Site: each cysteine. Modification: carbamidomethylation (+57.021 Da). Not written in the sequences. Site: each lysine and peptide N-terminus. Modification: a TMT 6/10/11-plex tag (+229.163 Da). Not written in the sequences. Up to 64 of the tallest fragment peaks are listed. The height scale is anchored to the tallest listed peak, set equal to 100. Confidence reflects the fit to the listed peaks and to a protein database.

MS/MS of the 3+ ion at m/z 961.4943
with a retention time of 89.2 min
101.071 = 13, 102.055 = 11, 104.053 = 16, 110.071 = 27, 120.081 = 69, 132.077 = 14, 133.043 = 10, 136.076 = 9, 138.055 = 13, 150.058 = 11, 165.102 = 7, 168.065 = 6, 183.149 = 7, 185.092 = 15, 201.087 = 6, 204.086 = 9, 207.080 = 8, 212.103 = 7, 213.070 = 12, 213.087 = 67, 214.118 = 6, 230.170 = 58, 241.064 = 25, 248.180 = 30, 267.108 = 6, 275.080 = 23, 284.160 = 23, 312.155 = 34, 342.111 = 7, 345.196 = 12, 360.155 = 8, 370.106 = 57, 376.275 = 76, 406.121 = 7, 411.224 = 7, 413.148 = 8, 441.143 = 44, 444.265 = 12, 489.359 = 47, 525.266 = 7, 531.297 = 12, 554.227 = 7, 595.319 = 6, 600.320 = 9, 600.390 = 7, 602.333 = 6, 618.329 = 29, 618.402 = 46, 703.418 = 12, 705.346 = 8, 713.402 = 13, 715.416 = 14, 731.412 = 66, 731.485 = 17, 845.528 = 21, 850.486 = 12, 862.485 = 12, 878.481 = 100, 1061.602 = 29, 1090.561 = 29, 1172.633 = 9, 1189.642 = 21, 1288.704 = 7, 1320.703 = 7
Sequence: DVSSLFPDVVNCMQTDNLELK
Posterior probability: 99%
Elemental formula: C119[13C]8H206N28[15N]2O41S2; Calculated monoisotopic mass: 2881.4607 Da; Bonds covered: 15 of 20; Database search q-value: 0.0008; Source protein: AP complex subunit beta (AP2B1, I3KLC9); Residues: 46-66; Measured neutral mass: 2881.461 Da; Stretches of unproven order: P7-D8, N11-C12, M13-Q14, T15-D16
Annotated peaks: Q immonium at 101.071 | E immonium at 102.055 | M immonium at 104.053 | F immonium at 120.081 | C(cam) immonium at 133.043 | PD-CO internal at 185.092 | PD internal at 213.087 | VN internal at 214.118 | whole tag at 230.170 | NC internal at 275.080 | PDV internal at 312.155 | b1 at 345.196 | FPD internal at 360.155 | y1 at 376.275 | NCM internal at 406.121 | PDVV internal at 411.224 | b2 at 444.265 | y2 at 489.359 | PDVVN internal at 525.266 | b3 at 531.297 | b4-H2O at 600.320 | y3-H2O at 600.390 | b4 at 618.329 | y3 at 618.402 | a5 at 703.418 | b5-H2O at 713.402 | b5 at 731.412 | y4 at 731.485 | y5 at 845.528 | a6 at 850.486 | b6 at 878.481 | y7 at 1061.602 | b8 at 1090.561 | y8-NH3 at 1172.633 | b10 at 1288.704 | y9 at 1320.703

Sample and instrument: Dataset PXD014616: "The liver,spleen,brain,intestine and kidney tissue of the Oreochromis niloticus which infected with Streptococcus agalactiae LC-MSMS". The material is from Oreochromis niloticus niloticus. Nile tilapia were infected with a virulent Streptococcus agalactiae strain (HN016) or its attenuated passage-derived strain (YM001), alongside uninfected controls, to study how the pathogen causes acute meningitis. Host tissues were analysed by TMT-labelled quantitative proteomics with high-pH peptide fractionation. Sample conditions: fraction: 10. Proteolysis: trypsin. Mass spectrometer Q Exactive, fragmentation HCD.